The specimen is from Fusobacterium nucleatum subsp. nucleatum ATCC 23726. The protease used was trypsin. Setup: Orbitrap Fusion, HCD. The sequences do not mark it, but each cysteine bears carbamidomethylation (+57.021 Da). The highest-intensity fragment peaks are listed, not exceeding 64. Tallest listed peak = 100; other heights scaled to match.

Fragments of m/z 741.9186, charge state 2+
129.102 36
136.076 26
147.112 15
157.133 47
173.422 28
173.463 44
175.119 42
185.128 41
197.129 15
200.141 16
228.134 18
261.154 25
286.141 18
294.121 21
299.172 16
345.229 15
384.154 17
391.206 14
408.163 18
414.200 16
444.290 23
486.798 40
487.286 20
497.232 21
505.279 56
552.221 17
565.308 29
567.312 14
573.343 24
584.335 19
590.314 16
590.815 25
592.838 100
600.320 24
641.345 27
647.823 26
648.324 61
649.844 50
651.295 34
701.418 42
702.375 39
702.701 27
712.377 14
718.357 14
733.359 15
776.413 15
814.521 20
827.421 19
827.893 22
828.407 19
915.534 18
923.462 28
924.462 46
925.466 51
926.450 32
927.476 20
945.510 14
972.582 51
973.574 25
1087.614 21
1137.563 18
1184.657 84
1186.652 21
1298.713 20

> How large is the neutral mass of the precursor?
Computed: 1481.823 Da. Method: (m/z − 1.00728) × 2.

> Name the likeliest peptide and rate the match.
ALNPN[+0.9840]GTIKEVGIR
Assignment confidence: high, 99%

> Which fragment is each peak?
a2 (157.133), y1 (175.119), b2 (185.128), EVG internal (286.141), b3 (299.172), y3 (345.229), NPN[+0.9840]G internal (384.154), y4 (444.290), y9²⁺ (486.798), y5 (573.343), y11²⁺ (592.838), y12-NH3²⁺ (641.345), y12²⁺ (649.844), y6 (701.418), y7 (814.521), y9 (972.582), y10 (1087.614), y11 (1184.657), y12 (1298.713)